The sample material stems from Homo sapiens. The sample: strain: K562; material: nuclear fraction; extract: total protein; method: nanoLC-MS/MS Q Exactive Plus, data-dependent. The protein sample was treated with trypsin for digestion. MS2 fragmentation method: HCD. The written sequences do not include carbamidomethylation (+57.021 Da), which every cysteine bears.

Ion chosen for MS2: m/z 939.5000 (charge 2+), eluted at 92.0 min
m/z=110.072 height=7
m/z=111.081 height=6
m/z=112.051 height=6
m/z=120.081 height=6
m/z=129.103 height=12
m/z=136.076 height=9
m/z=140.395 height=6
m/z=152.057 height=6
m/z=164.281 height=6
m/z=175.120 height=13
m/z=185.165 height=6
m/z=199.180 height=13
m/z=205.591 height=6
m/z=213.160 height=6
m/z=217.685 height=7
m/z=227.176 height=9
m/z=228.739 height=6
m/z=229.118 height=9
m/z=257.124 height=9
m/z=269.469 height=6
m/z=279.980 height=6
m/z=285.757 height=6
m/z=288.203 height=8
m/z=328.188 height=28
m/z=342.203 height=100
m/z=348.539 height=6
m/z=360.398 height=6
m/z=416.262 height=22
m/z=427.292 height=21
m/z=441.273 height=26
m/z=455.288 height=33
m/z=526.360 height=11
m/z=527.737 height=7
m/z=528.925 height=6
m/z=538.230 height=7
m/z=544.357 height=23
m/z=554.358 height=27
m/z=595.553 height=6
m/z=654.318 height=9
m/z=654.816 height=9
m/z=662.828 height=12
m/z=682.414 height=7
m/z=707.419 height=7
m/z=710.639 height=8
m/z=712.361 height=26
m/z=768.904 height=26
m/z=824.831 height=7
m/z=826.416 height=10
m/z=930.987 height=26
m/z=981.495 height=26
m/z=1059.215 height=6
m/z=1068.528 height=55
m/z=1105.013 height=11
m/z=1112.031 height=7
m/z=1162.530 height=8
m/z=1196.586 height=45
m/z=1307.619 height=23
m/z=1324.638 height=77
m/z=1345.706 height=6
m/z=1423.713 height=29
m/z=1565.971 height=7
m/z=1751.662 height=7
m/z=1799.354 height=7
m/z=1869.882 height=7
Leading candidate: LLDLVQQSCNYKQLR
Estimated confidence: 99%
Elemental formula: C81H136N24O25S; Precursor mass error: +1.3 ppm; Matched intensity: 78%; Backbone bonds with an ion: 12 of 14; From protein: NHP2-like protein 1 (SNU13, P55769); Position in protein: 22-36; Observed mass: 1876.985 Da
Fragment ions: {"immonium Y": 136.076, "y1": 175.120, "internal LV-CO": 185.165, "a2": 199.180, "internal LV": 213.160, "b2": 227.176, "internal LD": 229.118, "internal QQ": 257.124, "y2": 288.203, "internal DLV": 328.188, "b3": 342.203, "y3": 416.262, "a4": 427.292, "internal LDLV": 441.273, "b4": 455.288, "a5": 526.360, "y4": 544.357, "b5": 554.358, "y10-NH3(2+)": 654.318, "y10-NH3(2+) M+1": 654.816, "y10(2+)": 662.828, "b6": 682.414, "y5": 707.419, "y11(2+)": 712.361, "y12(2+)": 768.904, "y13(2+)": 826.416, "parent-NH3(2+)": 930.987, "y7": 981.495, "y8": 1068.528, "y9": 1196.586, "y10-NH3": 1307.619, "y10": 1324.638, "y11": 1423.713}